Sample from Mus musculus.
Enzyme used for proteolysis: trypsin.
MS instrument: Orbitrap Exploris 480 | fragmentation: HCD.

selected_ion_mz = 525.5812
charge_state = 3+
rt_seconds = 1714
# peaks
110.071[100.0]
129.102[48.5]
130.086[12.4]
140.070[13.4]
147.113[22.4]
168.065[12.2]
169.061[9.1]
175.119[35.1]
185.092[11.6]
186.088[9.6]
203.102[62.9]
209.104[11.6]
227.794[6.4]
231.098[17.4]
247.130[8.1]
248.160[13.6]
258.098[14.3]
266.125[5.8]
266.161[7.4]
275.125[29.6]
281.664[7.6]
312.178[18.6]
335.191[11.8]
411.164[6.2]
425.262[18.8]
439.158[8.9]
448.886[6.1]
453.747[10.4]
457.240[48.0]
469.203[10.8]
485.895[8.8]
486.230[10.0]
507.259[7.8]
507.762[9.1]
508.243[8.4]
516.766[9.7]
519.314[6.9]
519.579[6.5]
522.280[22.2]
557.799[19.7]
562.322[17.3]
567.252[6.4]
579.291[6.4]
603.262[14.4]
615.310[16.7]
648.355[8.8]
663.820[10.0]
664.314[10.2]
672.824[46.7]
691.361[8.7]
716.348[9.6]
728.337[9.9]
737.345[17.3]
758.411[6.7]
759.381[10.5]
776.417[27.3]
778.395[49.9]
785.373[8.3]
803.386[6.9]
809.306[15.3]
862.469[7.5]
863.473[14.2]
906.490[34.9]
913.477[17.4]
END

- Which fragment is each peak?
  175.12,y1 +R
312.18,y2 +H
425.26,y3 +L
562.32,y4 +H
281.66,y4 2+
691.36,y5 +E
778.40,y6 +S
906.49,y7 +K
453.75,y7 2+
522.28,y8 2+ +H
557.80,y9 2+ +A
615.31,y10 2+ +D
672.82,y11 2+ +D
448.89,y11 3+
737.35,y12 2+ +E
231.10,b2 +TE
663.82,y11-H2O 2+
664.31,y11-NH3 2+
728.34,y12-H2O 2+
203.10,a2
519.58,parent-H2O 3+
209.10,internal-AH
266.16,internal-HK
439.16,internal-DDAH
110.07,Imm-H

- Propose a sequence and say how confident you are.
  TEDDAHKSEHLHR (prob. 0.99)
Probably co-isolated: HHQEALSTK, 2+, precursor 525.77. Ions: y1 147.11, y2 248.16, b2 275.13, y3 335.19, y5 519.31, b5 603.26, y6 648.36, b6 716.35, y7 776.42, y8 913.48